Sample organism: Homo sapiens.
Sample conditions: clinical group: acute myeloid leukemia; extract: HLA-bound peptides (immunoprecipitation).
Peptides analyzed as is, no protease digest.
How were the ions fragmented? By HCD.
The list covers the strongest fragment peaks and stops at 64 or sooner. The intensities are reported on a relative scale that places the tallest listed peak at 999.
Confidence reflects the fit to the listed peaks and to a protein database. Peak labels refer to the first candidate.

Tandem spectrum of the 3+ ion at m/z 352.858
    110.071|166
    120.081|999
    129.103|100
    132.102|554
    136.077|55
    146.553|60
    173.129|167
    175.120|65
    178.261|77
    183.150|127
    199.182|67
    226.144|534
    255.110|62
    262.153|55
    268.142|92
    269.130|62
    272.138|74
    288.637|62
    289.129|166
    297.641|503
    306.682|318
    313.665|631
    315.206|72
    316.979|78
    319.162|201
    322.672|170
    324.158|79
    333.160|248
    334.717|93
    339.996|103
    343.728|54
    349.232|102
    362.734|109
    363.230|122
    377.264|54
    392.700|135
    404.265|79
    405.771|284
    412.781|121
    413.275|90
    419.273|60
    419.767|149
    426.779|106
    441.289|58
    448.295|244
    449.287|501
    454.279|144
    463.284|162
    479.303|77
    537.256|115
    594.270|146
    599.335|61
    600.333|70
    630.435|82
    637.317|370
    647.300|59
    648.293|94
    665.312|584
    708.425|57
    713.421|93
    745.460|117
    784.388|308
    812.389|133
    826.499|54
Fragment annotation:
132.102	y1 +I
537.256	b4
269.130	b4++
594.270	b5 +G
297.641	b5++
665.312	b6 +A
333.160	b6++
268.142	b2-NH3
288.637	b5-H2O++
289.129	b5-NH3++
647.300	b6-H2O
324.158	b6-H2O++
637.317	a6
110.071	imm(H)
120.081	imm(F)
Peptide call: QRHDGAFLI [0.98]
Modified residues: none
Molecular formula: C47H73N15O13
Theoretical neutral mass: 1055.5512 Da
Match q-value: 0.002
Source protein: Growth factor receptor-bound protein 2 (GRB2, P62993)
Residues: 77-85
Observed mass: 1055.552 Da